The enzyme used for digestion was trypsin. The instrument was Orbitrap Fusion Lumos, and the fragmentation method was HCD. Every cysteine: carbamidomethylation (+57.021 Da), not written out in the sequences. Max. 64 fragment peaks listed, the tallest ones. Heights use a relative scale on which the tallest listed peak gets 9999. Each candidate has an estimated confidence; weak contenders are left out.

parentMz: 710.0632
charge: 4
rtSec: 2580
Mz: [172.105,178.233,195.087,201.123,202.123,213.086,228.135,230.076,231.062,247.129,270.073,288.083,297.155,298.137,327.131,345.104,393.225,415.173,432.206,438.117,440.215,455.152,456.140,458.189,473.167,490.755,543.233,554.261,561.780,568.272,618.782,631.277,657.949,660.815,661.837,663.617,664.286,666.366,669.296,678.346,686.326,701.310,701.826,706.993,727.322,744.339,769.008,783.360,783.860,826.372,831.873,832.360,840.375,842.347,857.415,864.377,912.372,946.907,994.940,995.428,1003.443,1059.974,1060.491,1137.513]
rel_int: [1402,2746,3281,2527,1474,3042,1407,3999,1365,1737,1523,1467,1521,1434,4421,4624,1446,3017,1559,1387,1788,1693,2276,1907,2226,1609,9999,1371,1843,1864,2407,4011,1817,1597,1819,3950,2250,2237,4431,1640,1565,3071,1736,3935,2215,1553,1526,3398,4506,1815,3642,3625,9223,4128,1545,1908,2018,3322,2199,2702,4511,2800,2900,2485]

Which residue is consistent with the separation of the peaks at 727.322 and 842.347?
The spacing of 115.025 matches aspartate (D), whose residue mass is 115.027.

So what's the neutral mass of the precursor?
2836.224 Da, which is the difference m/z − 1.00728 multiplied by 4.

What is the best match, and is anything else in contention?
{"HGGYQPSDEHKTDLNPDNLQGGDDLD": "confident, 99%"}

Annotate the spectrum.
543.233 [b5] | 840.375 [b15²⁺] | 345.104 [internal GGDD] | 1003.443 [b18²⁺] | 783.860 [b14²⁺+i] | 669.296 [b12²⁺] | 327.131 [internal NPD] | 842.347 [b8] | 631.277 [b17³⁺] | 230.076 [internal DN] | 706.993 [b19³⁺] | 831.873 [b15-NH3²⁺] | 832.360 [y8] | 783.360 [b14²⁺] | 195.087 [b2] | 213.086 [internal PD] | 415.173 [b4] | 1059.974 [b19²⁺] | 618.782 [b11²⁺] | 727.322 [b7] | 994.940 [b18-NH3²⁺] | 864.377 [b24³⁺] | 568.272 [internal PDNLQ] | 440.215 [internal DLNP] | 247.129 [y2] | 288.083 [internal GDD] | 228.135 [internal LN] | 231.062 [internal DD]

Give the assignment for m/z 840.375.
At m/z 840.375: b15²⁺, corresponding to the first 15 residues (HGGYQPSDEHKTDLN), charge 2+.

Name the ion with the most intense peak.
The ion observed at m/z 543.233 is b5. It represents the first 5 residues (HGGYQ), charge 1+.

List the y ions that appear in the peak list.
y2 and y8.

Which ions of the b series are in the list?
b2, b4, b5, b7, b8, b11, b12, b14, b15, b17, b18, b19 and b24.